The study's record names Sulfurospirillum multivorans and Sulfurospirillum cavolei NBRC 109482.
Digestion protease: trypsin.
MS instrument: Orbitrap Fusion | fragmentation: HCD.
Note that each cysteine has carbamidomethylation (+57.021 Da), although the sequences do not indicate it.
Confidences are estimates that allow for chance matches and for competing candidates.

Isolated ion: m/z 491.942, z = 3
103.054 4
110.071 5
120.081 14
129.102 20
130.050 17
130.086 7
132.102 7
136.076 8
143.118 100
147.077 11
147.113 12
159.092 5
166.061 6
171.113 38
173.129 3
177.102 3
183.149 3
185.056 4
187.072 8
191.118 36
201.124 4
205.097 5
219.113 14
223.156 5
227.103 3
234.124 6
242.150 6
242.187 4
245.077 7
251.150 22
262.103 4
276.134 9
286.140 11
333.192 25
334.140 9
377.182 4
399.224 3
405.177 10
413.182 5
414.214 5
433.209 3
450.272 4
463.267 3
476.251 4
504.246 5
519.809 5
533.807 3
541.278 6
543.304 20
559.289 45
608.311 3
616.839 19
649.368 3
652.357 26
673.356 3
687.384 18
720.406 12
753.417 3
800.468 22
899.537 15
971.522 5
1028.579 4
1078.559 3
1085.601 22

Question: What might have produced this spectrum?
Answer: AVAFGEVLKPEWK (99%)

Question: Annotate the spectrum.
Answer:
120.081  immonium F
129.102  y1-H2O
130.086  y1-NH3
143.118  a2
147.113  y1
159.092  immonium W
171.113  b2
177.102  int. FG-CO
187.072  int. GE
191.118  int. AF-CO
205.097  int. FG
219.113  int. AF
227.103  int. PE
242.150  b3
242.187  int. LK
276.134  int. AFG
286.140  int. GEV
333.192  y2
334.140  int. FGE
399.224  int. GEVL
405.177  int. AFGE
413.182  int. PEW
433.209  int. FGEV
450.272  y7++
541.278  y4-H2O
543.304  y9++
559.289  y4
616.839  y10++
652.357  y11++
687.384  y5
800.468  y6
899.537  y7
1028.579  y8
1085.601  y9

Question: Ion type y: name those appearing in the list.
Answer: y1, y2, y4, y5, y6, y7, y8, y9, y10 and y11.

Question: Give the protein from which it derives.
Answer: Serine hydroxymethyltransferase (glyA2, A0AA86AKK3, Sulfurospirillum multivorans), residues 296 to 308.

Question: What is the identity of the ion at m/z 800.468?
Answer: Identity of m/z 800.468: y6 - the last 6 residues (LKPEWK), charge 1+.